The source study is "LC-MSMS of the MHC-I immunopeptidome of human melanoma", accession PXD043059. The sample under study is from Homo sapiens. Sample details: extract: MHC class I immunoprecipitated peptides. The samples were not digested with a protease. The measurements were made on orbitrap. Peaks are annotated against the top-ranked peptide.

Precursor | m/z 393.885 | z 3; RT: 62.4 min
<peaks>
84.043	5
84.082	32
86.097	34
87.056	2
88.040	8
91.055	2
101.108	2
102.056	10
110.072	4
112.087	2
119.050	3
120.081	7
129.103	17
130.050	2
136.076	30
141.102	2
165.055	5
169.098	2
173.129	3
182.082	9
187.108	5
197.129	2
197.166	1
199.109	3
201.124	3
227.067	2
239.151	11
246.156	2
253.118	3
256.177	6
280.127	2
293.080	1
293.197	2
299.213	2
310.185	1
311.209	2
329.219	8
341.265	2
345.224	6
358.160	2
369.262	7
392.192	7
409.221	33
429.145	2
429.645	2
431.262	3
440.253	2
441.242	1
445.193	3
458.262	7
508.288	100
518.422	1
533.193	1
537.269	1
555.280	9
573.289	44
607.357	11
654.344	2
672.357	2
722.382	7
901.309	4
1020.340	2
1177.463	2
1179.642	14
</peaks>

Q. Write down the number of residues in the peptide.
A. Number of residues: 10.

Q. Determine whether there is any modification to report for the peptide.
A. No, none.

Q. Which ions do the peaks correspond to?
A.
* 182.082 = y1 +Y
* 253.118 = y2 +A
* 409.221 = y3 +R
* 508.288 = y4 +V
* 607.357 = y5 +V
* 722.382 = y6 +D
* 329.219 = b3 +KSL
* 458.262 = b4 +E
* 573.289 = b5 +D
* 672.357 = b6 +V
* 392.192 = y3-17
* 199.109 = b2-17
* 311.209 = b3-18
* 440.253 = b4-18
* 555.280 = b5-18
* 654.344 = b6-18
* 101.108 = a1
* 1179.642 = prec
* 173.129 = int SL-28
* 201.124 = int SL
* 256.177 = int VR
* 358.160 = int LED
* 445.193 = int SLED
* 84.082 = Imm-K-17
* 86.097 = Imm-L/I
* 88.040 = Imm-D
* 102.056 = Imm-E
* 112.087 = Imm-R-17
* 136.076 = Imm-Y

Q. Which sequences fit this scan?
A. KSLEDVVRAY [99%]

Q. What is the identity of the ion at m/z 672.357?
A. Ion b6 is the peak at m/z 672.357: the first 6 residues (KSLEDV), charge 1+.

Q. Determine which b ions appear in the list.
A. b3, b4, b5 and b6.

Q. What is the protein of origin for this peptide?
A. Eukaryotic translation initiation factor 3 subunit A (EIF3A, Q14152), residues 84 to 93.